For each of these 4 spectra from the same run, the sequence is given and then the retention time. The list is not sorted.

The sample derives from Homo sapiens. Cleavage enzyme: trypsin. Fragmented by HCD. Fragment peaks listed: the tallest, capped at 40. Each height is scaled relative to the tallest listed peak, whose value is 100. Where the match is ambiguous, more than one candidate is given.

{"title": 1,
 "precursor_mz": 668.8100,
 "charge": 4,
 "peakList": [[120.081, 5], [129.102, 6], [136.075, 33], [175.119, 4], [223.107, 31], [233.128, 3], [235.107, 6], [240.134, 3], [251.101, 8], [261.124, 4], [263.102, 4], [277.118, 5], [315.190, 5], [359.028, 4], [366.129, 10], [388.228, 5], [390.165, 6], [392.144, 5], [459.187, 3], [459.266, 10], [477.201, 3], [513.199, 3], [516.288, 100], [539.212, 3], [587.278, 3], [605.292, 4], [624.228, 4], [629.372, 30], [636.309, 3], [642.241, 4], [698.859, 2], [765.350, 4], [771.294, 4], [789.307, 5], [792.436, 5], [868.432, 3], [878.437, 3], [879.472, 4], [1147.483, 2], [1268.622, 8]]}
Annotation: immonium F 120.08, immonium Y 136.08, y1 175.12, a2 223.11, internal-PY-CO 233.13, internal-DF-CO 235.11, b2 251.10, internal-PY 261.12, internal-DF 263.10, internal-FE 277.12, y6++ 315.19, b3 366.13, y3 388.23, internal-PYE 390.17, internal-DFE 392.14, y4 459.27, internal-PYES 477.20, b4 513.20, y5 516.29, internal-DFEF 539.21, b5-H2O 624.23, y6 629.37, b5 642.24, y12++ 698.86, b6-H2O 771.29, b6 789.31, y7 792.44, y15-NH3++ 868.43, y8 879.47, b9 1147.48, y11 1268.62
Rank 1: SYDFEFMQVEKPYESYIGANVR
Estimated confidence: high, 98%
Other candidates: none in contention
tR = 50.0 min

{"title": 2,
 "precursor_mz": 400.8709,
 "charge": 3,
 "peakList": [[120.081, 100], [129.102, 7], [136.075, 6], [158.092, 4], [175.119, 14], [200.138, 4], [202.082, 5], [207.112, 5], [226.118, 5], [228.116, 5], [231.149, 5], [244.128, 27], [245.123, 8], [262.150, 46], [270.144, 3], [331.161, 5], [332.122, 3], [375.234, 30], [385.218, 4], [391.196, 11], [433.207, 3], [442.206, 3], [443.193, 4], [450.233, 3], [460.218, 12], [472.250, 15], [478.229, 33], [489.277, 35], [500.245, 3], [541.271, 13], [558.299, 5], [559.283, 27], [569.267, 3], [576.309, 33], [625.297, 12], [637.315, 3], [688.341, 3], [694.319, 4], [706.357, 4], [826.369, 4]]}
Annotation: immonium F 120.08, y1-NH3 158.09, y1 175.12, internal-SN 202.08, b2-H2O 226.12, b2 244.13, y2-NH3 245.12, y2 262.15, b3 331.16, y3 375.23, a4 450.23, b4-H2O 460.22, y4-NH3 472.25, b4 478.23, y4 489.28, y5-H2O 558.30, y5-NH3 559.28, y5 576.31, b5 625.30, b6-H2O 694.32, y6-NH3 706.36, b7 826.37
Rank 1: KDSFFSNISR
Estimated confidence: high, 99%
Other candidates: none in contention
tR = 36.6 min

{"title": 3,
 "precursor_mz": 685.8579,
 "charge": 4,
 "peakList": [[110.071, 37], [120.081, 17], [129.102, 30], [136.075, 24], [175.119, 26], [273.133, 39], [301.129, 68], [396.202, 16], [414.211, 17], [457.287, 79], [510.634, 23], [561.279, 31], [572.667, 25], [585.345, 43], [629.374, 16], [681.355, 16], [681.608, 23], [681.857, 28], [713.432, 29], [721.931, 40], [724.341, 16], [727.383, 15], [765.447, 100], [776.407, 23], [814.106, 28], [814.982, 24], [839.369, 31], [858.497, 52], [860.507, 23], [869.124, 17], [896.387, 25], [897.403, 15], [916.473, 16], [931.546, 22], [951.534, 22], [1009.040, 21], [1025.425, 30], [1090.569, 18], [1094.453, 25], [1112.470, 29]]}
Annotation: immonium H 110.07, immonium F 120.08, immonium Y 136.08, y1 175.12, a2 273.13, b2 301.13, b3-H2O 396.20, b3 414.21, y4 457.29, y14+++ 510.63, b4 561.28, y16+++ 572.67, y5 585.35, y11++ 629.37, parent-H2O++++ 681.36, parent-NH3++++ 681.61, parent-NH3++++ 13C 681.86, y13++ 721.93, b5 724.34, y20+++ 727.38, y14++ 765.45, y21+++ 776.41, y22+++ 814.11, y15++ 814.98, b6 839.37, y16++ 858.50, y7 860.51, b7 896.39, y8 931.55, y18++ 951.53, y19++ 1009.04, b8 1025.43, y20++ 1090.57, b9-H2O 1094.45, b9 1112.47
Rank 1: HYLFYDGESVSGKVNLAFKQPGKR
Estimated confidence: high, 99%
Other candidates: none in contention
tR = 42.2 min

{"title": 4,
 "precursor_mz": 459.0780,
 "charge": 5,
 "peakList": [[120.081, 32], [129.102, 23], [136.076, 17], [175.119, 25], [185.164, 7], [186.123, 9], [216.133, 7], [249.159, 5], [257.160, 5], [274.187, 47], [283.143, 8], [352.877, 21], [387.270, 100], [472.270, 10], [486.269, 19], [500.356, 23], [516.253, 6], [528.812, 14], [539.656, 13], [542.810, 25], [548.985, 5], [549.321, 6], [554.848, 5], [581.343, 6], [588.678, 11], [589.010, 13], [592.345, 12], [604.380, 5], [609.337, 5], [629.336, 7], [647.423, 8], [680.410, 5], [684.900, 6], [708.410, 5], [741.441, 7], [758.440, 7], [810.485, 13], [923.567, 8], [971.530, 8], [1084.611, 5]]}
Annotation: immonium F 120.08, immonium Y 136.08, y1 175.12, internal-GK 186.12, b2 216.13, y2-NH3 257.16, y2 274.19, y3 387.27, b8++ 486.27, y4 500.36, b4 516.25, b9++ 542.81, b14+++ 548.99, b14+++ 13C 549.32, y9++ 554.85, b10++ 592.35, y10++ 604.38, b5 629.34, y5 647.42, b12++ 684.90, b13++ 741.44, y6 810.49, y7 923.57, b8 971.53, b9 1084.61
Rank 1: SKYHLKDVIVGKIYFLLVR
Estimated confidence: high, 98%
Other candidates: none in contention
tR = 58.4 min